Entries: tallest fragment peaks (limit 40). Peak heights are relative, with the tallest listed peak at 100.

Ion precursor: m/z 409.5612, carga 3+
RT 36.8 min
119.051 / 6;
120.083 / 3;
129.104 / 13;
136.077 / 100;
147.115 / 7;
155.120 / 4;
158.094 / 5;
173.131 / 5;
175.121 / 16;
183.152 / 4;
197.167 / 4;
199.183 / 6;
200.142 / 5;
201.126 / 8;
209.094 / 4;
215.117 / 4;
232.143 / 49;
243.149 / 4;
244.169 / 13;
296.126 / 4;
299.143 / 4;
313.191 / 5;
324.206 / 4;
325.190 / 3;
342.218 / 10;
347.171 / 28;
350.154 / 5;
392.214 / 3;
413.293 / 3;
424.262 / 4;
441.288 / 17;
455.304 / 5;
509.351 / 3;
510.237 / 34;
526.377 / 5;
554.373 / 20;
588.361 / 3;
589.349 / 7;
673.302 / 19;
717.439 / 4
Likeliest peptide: KNVVLYYDGR - 99%
Chemical formula: C56H87N15O16; Monoisotopic mass: 1225.6455 Da; Error: +13.2 ppm; Explained intensity: 74%; Backbone bonds with an ion: 8 of 9; Measured neutral mass: 1225.662 Da
Peak identities: imm(Y) at 136.08 | y(1)-NH3 at 158.09 | y(1) at 175.12 | y(2)-NH3 at 215.12 | y(2) at 232.14 | b(2) at 243.15 | internal NVV at 313.19 | b(3)-H2O at 324.21 | b(3)-NH3 at 325.19 | b(3) at 342.22 | y(3) at 347.17 | a(4) at 413.29 | b(4)-NH3 at 424.26 | b(4) at 441.29 | y(4) at 510.24 | a(5) at 526.38 | b(5) at 554.37 | y(5) at 673.30 | b(6) at 717.44

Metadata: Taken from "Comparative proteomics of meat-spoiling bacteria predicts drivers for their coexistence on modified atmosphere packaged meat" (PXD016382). The sample: material: bacterial cells; medium: meat simulation medium; time: exponential growth phase. The sample was digested using trypsin. Fragment spectra were generated by HCD and measured on Q Exactive HF-X.